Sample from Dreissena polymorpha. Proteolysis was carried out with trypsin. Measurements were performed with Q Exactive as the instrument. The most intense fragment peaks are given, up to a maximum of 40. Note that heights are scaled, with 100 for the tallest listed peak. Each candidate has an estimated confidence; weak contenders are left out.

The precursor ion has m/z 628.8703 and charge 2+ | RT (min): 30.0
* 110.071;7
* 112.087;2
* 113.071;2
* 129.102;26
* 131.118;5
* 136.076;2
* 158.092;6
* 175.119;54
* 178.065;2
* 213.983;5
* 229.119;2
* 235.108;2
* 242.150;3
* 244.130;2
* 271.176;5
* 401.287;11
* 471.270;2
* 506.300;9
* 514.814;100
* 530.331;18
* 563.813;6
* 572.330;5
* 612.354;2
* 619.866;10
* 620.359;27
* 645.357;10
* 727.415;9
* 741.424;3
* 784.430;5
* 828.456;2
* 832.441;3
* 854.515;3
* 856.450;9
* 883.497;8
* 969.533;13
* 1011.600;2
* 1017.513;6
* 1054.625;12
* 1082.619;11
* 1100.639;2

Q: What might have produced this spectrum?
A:
  LDKVRDELIR, probability 99%

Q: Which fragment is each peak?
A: 514.814 y(8)²⁺ | 175.119 y(1) | 620.359 precursor-NH3²⁺ | 530.331 y(4) | 969.533 b(8) | 1054.625 a(9) | 1082.619 b(9) | 401.287 y(3) | 645.357 y(5) | 619.866 precursor-H2O²⁺ | 727.415 b(6) | 856.450 b(7) | 506.300 y(8)-NH3²⁺ | 883.497 y(7)-NH3 | 563.813 y(9)-NH3²⁺ | 158.092 y(1)-NH3 | 784.430 y(6)-NH3 | 572.330 y(9)²⁺ | 271.176 y(2)-NH3 | 244.130 internal DK | 112.087 imm(R-NH3) | 229.119 b(2) | 1011.600 y(8)-NH3 | 828.456 a(7)

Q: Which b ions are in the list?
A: b2, b6, b7, b8 and b9.

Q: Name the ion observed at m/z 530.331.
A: What appears at m/z 530.331 is y(4), namely the last 4 residues (ELIR), charge 1+.